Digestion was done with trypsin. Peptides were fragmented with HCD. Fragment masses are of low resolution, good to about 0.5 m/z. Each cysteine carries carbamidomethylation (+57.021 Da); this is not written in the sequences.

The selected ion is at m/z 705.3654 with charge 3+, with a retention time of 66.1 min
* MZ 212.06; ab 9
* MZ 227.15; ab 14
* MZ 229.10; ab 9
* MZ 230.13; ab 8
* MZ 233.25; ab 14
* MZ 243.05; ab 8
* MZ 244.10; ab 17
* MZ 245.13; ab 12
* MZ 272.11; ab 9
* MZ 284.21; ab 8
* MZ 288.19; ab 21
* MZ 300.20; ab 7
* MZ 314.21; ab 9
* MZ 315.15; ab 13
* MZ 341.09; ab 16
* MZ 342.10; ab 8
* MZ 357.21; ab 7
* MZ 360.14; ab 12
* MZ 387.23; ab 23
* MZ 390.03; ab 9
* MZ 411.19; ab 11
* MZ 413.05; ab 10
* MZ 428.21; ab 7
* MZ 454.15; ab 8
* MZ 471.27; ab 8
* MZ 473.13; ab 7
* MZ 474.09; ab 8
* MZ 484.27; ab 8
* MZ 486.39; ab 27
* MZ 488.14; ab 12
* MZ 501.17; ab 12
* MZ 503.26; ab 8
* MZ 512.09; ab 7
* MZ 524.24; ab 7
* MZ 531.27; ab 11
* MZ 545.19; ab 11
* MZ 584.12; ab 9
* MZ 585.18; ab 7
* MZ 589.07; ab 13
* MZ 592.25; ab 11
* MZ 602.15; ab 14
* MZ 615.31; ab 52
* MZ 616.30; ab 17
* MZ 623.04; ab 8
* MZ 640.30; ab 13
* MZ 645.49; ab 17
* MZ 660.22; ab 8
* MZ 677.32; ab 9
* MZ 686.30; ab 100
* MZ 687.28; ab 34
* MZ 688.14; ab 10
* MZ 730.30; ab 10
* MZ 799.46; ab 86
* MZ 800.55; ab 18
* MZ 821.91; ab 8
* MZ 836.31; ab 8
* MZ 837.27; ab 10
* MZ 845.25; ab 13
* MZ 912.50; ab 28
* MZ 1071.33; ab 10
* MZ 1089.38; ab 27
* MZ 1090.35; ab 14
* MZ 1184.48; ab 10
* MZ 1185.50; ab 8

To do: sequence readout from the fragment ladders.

The precursor m/z of 705.3654 at charge 3+ translates to a neutral mass of 2113.074 Da.

y series, C-terminal end first, starting from the mass of water plus a proton (19.018):
y2 288.19: +269.17 = tentatively L/I + R, order unknown
y3 387.23: +99.04 = V
y4 486.39: +99.16 = V
y5 615.31: +128.92 = E
y6 686.30: +70.99 = A
y7 799.46: +113.16 = L/I
y8 912.50: +113.04 = L/I
The gap from the last y ion to the whole peptide (MH+) is 1201.58, which corresponds to a gap, not read here

From the N-terminus, the b series, with one proton (1.007) as its origin:
b2 244.10: +243.09 = tentatively D + K/Q, or E + N, or G + W, or R + S, order unknown
b3 315.15: +71.05 = A
b4 501.17: +186.02 = W
b5 602.15: +100.98 = T
b6 730.30: +128.15 = K/Q
b7 845.25: +114.95 = D
b9 1089.38: +244.13 = tentatively D + E, or F + P, or L/I + M, or M(+15.99) + P, order unknown

Between the cleavages of b 1089.38 and y 912.50, by the precursor mass: 113.21 = L/I

Combined: {243.09}AWT(K/Q)D{244.13}LLLAEVV{269.17}. These steps give only the mass of each gap. Mass does not tell L from I, so L stands for either.

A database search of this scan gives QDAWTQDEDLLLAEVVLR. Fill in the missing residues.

Gap 243.09 -> QD (243.086)
Gap 244.13 -> ED (244.070)
Gap 269.17 -> LR (269.185)
Its calculated mass is 2113.069 Da, and the precursor gives 2113.074.

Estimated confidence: almost certain, 99%
Identified fragments:
686.30  y6
799.46  y7
615.31  y5
687.28  y6 13C
912.50  y8
1089.38  b9
486.39  y4
387.23  y3
288.19  y2
800.55  y7 13C
244.10  b2
616.30  y5 13C
1090.35  b9 13C
602.15  b5
315.15  b3
845.25  b7
501.17  b4
545.19  b9^2+
1184.48  b10-H2O
730.30  b6
1071.33  b9-H2O
584.12  b5-H2O
484.27  b4-NH3
1185.50  b10-H2O 13C
473.13  a4